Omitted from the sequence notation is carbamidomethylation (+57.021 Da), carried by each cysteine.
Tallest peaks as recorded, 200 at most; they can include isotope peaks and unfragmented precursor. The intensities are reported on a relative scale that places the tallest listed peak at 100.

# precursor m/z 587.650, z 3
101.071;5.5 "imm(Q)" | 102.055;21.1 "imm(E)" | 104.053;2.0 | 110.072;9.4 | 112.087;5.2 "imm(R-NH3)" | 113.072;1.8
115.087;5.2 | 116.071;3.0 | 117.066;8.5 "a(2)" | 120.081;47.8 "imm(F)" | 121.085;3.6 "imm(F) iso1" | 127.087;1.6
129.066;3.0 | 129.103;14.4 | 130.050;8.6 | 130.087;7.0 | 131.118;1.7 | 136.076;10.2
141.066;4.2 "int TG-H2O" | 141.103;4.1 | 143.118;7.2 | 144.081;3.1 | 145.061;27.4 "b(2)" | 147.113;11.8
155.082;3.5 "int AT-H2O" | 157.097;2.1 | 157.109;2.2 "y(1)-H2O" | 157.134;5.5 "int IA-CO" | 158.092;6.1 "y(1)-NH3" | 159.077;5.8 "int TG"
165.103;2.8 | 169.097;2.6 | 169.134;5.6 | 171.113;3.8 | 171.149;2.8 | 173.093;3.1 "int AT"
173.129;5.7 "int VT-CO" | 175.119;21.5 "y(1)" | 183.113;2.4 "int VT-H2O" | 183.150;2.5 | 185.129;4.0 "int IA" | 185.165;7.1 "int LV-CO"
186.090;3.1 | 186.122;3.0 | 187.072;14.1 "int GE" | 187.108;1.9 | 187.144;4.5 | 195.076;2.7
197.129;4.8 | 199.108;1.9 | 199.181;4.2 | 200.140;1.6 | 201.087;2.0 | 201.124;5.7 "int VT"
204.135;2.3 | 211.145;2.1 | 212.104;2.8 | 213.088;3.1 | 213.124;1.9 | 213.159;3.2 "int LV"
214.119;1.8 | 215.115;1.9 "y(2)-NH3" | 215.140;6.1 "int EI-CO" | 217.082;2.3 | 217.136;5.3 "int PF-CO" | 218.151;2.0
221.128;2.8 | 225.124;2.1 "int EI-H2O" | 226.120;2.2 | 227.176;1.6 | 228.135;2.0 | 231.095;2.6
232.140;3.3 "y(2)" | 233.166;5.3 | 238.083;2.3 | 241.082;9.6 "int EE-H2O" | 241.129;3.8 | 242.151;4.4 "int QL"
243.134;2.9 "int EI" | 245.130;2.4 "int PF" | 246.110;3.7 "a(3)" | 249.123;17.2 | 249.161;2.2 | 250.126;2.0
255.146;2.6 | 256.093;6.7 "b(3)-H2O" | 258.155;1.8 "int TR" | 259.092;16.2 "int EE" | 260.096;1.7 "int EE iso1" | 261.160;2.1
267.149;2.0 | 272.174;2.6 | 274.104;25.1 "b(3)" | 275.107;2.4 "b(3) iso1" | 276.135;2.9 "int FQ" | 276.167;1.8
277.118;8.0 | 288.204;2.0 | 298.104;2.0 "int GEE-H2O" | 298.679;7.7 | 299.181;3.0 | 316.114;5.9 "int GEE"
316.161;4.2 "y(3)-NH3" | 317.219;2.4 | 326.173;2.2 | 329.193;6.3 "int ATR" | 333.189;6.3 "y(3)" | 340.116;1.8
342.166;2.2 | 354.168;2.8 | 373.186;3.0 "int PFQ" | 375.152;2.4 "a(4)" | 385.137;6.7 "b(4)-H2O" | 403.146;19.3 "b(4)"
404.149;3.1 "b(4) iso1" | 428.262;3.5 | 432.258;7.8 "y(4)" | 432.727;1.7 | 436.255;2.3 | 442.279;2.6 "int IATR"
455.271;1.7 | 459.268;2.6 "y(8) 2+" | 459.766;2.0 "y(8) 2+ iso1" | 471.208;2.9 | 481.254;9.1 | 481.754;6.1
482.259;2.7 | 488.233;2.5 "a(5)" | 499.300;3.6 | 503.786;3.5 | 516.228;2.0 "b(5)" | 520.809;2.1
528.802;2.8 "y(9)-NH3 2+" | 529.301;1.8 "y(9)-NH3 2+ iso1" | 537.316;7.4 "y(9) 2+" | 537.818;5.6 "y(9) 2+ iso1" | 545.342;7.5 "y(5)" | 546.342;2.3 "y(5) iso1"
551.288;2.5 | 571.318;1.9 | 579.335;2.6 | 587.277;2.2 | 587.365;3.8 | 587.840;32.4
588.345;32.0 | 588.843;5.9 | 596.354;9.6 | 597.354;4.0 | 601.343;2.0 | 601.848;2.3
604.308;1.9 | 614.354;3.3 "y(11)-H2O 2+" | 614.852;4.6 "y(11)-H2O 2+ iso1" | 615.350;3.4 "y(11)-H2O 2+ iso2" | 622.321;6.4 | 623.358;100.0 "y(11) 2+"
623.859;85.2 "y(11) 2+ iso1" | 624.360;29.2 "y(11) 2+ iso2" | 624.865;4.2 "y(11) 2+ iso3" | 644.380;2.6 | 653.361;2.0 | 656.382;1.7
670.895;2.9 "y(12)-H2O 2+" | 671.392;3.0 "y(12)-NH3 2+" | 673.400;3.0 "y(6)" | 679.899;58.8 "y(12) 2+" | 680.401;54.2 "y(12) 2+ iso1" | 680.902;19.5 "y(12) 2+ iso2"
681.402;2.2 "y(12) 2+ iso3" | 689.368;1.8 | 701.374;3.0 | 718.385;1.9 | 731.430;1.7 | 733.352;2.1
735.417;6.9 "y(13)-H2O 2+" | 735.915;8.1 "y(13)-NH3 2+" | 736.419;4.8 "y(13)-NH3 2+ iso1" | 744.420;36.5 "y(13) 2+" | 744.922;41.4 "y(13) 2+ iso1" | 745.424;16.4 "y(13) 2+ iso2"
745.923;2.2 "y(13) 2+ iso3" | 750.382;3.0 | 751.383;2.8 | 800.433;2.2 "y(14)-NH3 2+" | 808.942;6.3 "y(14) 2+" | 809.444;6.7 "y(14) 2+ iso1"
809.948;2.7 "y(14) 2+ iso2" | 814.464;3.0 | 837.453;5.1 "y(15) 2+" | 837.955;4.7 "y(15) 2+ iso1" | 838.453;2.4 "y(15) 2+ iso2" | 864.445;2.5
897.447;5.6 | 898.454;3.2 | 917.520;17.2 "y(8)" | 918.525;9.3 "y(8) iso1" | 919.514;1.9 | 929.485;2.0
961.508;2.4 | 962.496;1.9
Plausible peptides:
  SGEEIATRPFQLVTGR | 0.99
Modifications: none
Elemental formula: C76H125N23O25
Calculated mass: 1759.9217 Da
Share of listed intensity explained: 68%
Bond coverage: 13 of 15
Protein's organism: Homo sapiens
Precursor neutral mass: 1759.928 Da
Likely interfering peptide: FEFQADAFAK (2+), giving 147.113 is y(1); 218.151 is y(2); 277.118 is b(2); 436.255 is y(4); 622.321 is y(6); 750.382 is y(7); 897.447 is y(8)

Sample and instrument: Sample species: Homo sapiens. Conditions of this sample: method: Q Exactive, LC-MS/MS. Fragmentation used: HCD.